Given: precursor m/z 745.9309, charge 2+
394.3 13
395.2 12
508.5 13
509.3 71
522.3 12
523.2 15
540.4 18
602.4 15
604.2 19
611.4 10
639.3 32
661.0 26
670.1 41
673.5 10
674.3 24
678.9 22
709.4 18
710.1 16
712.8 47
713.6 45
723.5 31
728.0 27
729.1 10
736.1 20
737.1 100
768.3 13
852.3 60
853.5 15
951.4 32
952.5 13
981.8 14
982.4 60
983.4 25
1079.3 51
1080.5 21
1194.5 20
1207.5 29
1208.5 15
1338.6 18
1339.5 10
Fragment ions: y5 639.3 | y6 +E 768.3 | y8 +TI 982.4 | y10 +PD 1194.5 | b3 +R[Label:13C(6)]K[Label:13C(6)]P 394.3 | b4 +D 509.3 | b6 +TI 723.5 | b7 +E 852.3 | b8 +V 951.4 | b10 +QQ 1207.5 | b11 +M 1338.6 | b11^2+ 670.1 | y4-NH3 523.2 | y9-NH3 1080.5 | parent-H2O^2+ 737.1 | b7 iso1 853.5 | b8 iso1 952.5 | y8 iso1 983.4 | b10 iso1 1208.5 | b11 iso1 1339.5
Match: R[Label:13C(6)]K[Label:13C(6)]PDTIEVQQMK[Label:13C(6)] - high, 99%
PTMs: a heavy SILAC label on R1, a heavy SILAC label on K2 and a heavy SILAC label on K12
Chemical formula: C44[13C]18H109N19O20S
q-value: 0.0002

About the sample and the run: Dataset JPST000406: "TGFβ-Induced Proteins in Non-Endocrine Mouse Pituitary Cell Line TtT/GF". The sample was prepared from Mus musculus. Conditions of this sample: strain: TtT/GF; material: cultured cells; silac mix: vehicle (light) and TGFβ (heavy); fraction: fraction 19. The proteins had been digested by trypsin. The spectra were recorded on LTQ Orbitrap. Fragments were measured at unit resolution, so match them within 0.5 m/z.